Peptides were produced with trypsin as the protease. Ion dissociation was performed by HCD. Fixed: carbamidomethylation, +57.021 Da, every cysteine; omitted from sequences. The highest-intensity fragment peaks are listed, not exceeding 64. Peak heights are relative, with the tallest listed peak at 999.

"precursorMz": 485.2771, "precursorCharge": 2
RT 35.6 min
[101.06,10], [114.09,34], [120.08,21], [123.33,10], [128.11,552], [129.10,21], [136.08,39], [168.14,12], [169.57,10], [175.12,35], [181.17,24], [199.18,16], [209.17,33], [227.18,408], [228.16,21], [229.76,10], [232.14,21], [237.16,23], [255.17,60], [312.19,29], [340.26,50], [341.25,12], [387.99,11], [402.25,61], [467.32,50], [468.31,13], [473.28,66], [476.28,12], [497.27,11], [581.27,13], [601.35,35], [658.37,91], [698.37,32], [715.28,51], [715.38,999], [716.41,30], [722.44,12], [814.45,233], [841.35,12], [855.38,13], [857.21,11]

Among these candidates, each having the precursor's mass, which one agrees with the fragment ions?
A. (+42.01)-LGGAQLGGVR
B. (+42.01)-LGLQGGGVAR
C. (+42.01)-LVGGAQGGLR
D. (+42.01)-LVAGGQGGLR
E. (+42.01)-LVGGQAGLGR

Choose E, (+42.01)-LVGGQAGLGR.

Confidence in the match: 99%
Identified fragments:
175.12 → y1
232.14 → y2
402.25 → y4
473.28 → y5
601.35 → y6
658.37 → y7
715.38 → y8
814.45 → y9
255.17 → b2
312.19 → b3
497.27 → b5
698.37 → y8-NH3
237.16 → b2-H2O
128.11 → a1
227.18 → a2
476.28 → precursor-H2O++